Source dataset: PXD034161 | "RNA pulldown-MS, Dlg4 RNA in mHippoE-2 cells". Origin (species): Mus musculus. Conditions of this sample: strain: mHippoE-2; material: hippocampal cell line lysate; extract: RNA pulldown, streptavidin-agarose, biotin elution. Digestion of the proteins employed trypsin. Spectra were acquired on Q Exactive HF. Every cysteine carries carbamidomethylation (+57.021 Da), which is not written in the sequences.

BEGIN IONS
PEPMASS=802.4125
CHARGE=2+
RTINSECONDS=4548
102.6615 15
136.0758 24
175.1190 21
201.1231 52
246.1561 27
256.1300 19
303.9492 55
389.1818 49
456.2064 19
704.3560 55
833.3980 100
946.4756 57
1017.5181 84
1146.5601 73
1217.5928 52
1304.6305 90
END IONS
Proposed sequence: LSVSAEALESELEAR (prob. 99%)
Modifications: none
Calculated mass: 1602.8101 Da
Mass error: +0.2 ppm
Bond coverage: 10 of 14
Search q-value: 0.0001
Source protein: Leucine-rich repeat-containing protein 58 (Lrrc58, Q3UGP9)
Residues: 16-30
Protein's organism: Mus musculus
Interpreted peaks: y1 (175.1190), y2 (246.1561), y6 (704.3560), y7 (833.3980), y8 (946.4756), y9 (1017.5181), y10 (1146.5601), y11 (1217.5928), y12 (1304.6305), b2 (201.1231)